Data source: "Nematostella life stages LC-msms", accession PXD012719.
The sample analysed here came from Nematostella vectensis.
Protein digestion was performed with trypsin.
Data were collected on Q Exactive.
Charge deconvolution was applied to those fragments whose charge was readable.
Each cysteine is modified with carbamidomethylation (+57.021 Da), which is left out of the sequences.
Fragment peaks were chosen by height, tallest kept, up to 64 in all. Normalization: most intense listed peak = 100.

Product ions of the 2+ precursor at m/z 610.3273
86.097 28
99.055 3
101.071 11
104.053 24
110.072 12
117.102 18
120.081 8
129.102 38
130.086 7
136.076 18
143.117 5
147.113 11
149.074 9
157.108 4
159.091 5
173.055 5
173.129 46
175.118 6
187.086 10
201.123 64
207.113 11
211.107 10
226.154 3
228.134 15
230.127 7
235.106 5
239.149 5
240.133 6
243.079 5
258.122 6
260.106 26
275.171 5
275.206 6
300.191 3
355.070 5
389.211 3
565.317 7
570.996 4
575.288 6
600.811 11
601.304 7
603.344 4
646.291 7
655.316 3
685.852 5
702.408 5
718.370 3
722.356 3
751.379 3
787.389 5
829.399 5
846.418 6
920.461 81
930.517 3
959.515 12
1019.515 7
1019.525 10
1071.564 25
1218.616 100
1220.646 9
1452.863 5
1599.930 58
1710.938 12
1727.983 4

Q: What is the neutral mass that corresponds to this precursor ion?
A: With 1.00728 as the proton mass, (m/z − 1.00728) × 2 = 1218.640 Da.

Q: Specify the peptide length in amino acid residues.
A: It contains 10 residues.

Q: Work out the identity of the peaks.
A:
147.113,y1
275.171,y2
575.288,y4
722.356,y5
920.461,y7
1019.525,y8
201.123,b2
300.191,b3
129.102,y1-H2O
130.086,y1-NH3
173.129,a2
101.071,Imm-Q
110.072,Imm-H
120.081,Imm-F
136.076,Imm-Y

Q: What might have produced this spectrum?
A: TVVPTFHYQK (near certain, 99%)

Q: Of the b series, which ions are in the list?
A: b2 and b3.

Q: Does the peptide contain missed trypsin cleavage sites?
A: None were missed.

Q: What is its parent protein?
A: Choline/carnitine acyltransferase domain-containing protein (NEMVEDRAFT_v1g167183, A7S6T0), residues 50 to 59.

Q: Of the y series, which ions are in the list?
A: y1, y2, y4, y5, y7 and y8.